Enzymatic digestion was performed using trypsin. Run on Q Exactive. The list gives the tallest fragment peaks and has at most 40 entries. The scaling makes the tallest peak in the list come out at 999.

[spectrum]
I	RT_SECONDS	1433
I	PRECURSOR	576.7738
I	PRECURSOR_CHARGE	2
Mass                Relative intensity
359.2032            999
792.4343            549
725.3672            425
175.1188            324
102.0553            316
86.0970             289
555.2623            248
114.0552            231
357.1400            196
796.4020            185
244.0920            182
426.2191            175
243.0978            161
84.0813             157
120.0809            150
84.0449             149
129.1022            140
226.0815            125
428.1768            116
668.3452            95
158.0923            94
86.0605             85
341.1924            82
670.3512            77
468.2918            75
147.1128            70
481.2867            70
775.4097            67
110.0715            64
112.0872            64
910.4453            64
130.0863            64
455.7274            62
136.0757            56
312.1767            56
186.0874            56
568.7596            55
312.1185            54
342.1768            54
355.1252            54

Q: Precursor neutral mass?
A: Applying (m/z − 1.00728) × 2 yields 1151.533 Da.

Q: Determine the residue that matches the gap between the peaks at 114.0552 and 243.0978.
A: A difference of 129.0426 is observed; it matches glutamate (E), residue mass 129.0426.

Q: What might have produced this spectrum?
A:
#1 [Acetyl]-AENAGLENHR: 0.99

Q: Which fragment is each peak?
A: 84.0449 E-H2O immonium | 86.0605 a1+ | 86.0970 L/I immonium | 102.0553 E immonium | 110.0715 H immonium | 112.0872 R-NH3 immonium | 114.0552 b1+ | 158.0923 y1-NH3+ | 175.1188 y1+ | 186.0874 internal-NA | 226.0815 internal-EN-H2O | 243.0978 b2+ | 244.0920 internal-EN | 312.1767 y2+ | 357.1400 b3+ | 426.2191 y3+ | 428.1768 b4+ | 455.7274 y8++ | 555.2623 y4+ | 668.3452 y5+ | 725.3672 y6+ | 796.4020 y7+ | 910.4453 y8+

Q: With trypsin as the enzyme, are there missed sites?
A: No.